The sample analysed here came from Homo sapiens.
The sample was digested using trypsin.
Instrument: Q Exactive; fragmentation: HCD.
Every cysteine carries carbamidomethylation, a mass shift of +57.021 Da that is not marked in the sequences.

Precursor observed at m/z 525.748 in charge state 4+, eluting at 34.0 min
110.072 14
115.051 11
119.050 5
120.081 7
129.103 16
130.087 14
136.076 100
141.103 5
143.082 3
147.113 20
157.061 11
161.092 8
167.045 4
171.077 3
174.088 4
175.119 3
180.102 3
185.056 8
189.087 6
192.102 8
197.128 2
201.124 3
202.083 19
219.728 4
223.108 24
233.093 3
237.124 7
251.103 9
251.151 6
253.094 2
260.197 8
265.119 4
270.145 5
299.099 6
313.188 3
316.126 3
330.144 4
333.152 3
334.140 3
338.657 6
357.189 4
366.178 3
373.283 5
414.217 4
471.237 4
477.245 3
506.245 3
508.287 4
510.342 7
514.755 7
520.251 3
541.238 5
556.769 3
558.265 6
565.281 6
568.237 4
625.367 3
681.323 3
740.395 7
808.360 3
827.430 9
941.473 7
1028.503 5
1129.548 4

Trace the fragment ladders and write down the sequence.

Given a precursor m/z of 525.748 and a charge of 4+, the neutral mass equals 2098.963 Da.

y ions, from the C-terminus, starting at water plus a proton (19.018):
y1 147.113: +128.095 = K
y2 260.197: +113.084 = L/I
y3 373.283: +113.086 = L/I
y4 510.342: +137.059 = H
y5 625.367: +115.025 = D
y6 740.395: +115.028 = D
y7 827.430: +87.035 = S
y8 941.473: +114.043 = N
y9 1028.503: +87.030 = S
y10 1129.548: +101.045 = T
Gap between the last y ion and the whole peptide (MH+): 970.42 = an unread stretch

b series from the N-terminal end, starting value H+ (1.007):
b2 202.083: +201.076 = perhaps N + S (order unknown)
b3 316.126: +114.043 = N
b(n) 558.265: +242.139 = perhaps E + L/I, or K + N (order unknown)
b(n) 808.360: +250.095 = perhaps S + Y (order unknown)

From b 808.360, y 1129.548 and the neutral mass: 163.07 = Y

From these steps alone: <gap 201.076>N<gap 242.139><gap 250.095>YTSNSDDHLLK. Mass does not tell L from I, so L stands for either.

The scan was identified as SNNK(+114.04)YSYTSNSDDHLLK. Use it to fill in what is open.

201.076: SN, 201.075 by calculation
242.139: K(+114.04), 242.138 by calculation
250.095: YS, 250.095 by calculation
Calculated mass 2098.956 Da; observed 2098.963 Da.

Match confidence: 0.99
Peak annotations:
147.113	y1
260.197	y2
373.283	y3
510.342	y4
625.367	y5
313.188	y5^2
740.395	y6
827.430	y7
414.217	y7^2
941.473	y8
471.237	y8^2
1028.503	y9
514.755	y9^2
1129.548	y10
565.281	y10^2
202.083	b2
316.126	b3
558.265	b4
808.360	b6
129.103	y1-H2O
130.087	y1-NH3
506.245	y9-NH3^2
556.769	y10-NH3^2
681.323	y12-H2O^2
185.056	b2-NH3
299.099	b3-NH3
541.238	b4-NH3
174.088	a2
161.092	int TS-CO
171.077	int TS-H2O
189.087	int TS
223.108	int YS-CO
233.093	int YS-H2O
237.124	int YT-CO
251.103	int YS
251.151	int HL
253.094	int DH
265.119	int YT
357.189	int NK(+114.04)
366.178	int DHL
520.251	int NK(+114.04)Y
110.072	imm H
136.076	imm Y